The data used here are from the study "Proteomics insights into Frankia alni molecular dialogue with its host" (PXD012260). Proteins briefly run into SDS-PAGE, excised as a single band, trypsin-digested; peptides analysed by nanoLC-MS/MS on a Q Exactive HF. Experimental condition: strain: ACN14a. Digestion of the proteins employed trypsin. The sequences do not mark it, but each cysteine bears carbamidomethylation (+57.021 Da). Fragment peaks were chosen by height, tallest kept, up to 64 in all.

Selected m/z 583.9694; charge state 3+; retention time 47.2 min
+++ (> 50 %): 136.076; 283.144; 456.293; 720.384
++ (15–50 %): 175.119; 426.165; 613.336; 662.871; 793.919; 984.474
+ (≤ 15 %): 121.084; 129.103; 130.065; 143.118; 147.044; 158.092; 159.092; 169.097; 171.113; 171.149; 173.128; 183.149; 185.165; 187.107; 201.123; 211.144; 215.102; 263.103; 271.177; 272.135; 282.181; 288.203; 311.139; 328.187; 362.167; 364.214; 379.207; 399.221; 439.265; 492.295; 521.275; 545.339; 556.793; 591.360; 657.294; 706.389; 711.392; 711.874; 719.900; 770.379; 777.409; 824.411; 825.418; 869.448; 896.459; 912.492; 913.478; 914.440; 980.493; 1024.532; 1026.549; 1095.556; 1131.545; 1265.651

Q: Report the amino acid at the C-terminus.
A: Arginine [R].

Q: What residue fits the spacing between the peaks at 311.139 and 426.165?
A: Subtraction gives 115.026, which matches the residue mass of aspartate (D) (115.027).

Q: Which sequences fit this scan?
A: YFDVLAQADRDPAIR
Estimated confidence: confident, 99%
Alternative assignments: -

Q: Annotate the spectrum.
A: 175.119 y1; 288.203 y2; 456.293 y4; 364.214 y6(2+); 913.478 y8; 521.275 y9(2+); 556.793 y10(2+); 613.336 y11(2+); 662.871 y12(2+); 720.384 y13(2+); 793.919 y14(2+); 311.139 b2; 426.165 b3; 158.092 y1-NH3; 271.177 y2-NH3; 439.265 y4-NH3; 825.418 y7-NH3; 896.459 y8-NH3; 1095.556 y10-NH3; 711.874 y13-NH3(2+); 283.144 a2; 169.097 internal PA; 187.107 internal DV-CO; 215.102 internal DV; 263.103 internal FD; 272.135 internal DR; 282.181 internal PAI; 328.187 internal DVL; 399.221 internal DVLA; 136.076 imm(Y)

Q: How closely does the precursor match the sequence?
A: Theoretical m/z 583.9688; mass error +1.0 ppm.

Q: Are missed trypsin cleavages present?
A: 1, namely after R10.

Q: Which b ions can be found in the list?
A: b2 and b3.